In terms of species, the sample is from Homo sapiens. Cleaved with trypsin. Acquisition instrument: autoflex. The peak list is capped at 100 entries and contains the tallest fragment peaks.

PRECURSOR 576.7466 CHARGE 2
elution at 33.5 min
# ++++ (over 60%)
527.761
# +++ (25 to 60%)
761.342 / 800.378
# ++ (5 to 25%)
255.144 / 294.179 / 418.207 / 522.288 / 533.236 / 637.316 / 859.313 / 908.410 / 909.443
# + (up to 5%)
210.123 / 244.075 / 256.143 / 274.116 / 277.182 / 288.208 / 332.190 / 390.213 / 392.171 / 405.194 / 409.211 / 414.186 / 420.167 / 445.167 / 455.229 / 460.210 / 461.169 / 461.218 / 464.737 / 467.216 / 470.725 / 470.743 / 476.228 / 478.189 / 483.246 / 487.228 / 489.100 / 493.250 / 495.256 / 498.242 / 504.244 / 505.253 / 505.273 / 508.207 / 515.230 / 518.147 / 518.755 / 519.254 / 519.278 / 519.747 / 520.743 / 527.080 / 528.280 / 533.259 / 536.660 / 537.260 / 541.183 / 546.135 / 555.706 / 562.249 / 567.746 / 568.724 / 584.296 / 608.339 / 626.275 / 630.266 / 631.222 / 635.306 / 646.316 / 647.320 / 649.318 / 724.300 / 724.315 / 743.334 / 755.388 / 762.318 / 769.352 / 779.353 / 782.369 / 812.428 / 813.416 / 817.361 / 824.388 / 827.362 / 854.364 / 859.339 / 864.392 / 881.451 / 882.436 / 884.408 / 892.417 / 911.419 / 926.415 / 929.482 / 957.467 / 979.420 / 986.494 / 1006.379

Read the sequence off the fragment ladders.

The precursor appears at m/z 576.7466 with charge 2+; its neutral mass is 1151.479 Da.

In the y series, reading runs from the C-terminus and begins at water plus a proton (19.018):
y2 294.179: +275.161 = tentatively F + K, order unknown
y3 409.211: +115.032 = D
y4 522.288: +113.077 = L/I
y5 637.316: +115.028 = D
y6 800.378: +163.062 = Y
Going from the last y ion to the whole peptide (MH+): 352.11 = a gap (residues unknown)

b series from the N-terminal end, starting value H+ (1.007):
b ion 631.222: +630.215 = a gap (residues unknown)
b ion 859.313: +228.091 = tentatively M + P, or N + N, order unknown
b ion 1006.379: +147.066 = F
From: last b ion; to: whole peptide (MH+ - H2O); difference: 128.10 = K

These singly charged ions give only part of the sequence: <352.11>YDLDFK. I and L are not distinguished.

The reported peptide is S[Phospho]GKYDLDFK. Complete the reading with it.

S[Phospho]GK weighs 352.115, for the gap of 352.11.
Total: 1151.490 Da calculated, 1151.479 Da from the precursor.

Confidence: very high, 99%
Interpreted peaks:
527.761: precursor-H3PO4²⁺
800.378: y6
761.342: b7-H3PO4
294.179: y2
637.316: y5
859.313: b7
255.144: b3-H3PO4
533.236: b5-H3PO4
908.410: b8-H3PO4
418.207: b4-H3PO4
522.288: y4
493.250: y8²⁺
567.746: precursor-H2O²⁺
631.222: b5
646.316: b6-H3PO4
464.737: y7²⁺
409.211: y3
505.273: y4-NH3
782.369: y6-H2O
1006.379: b8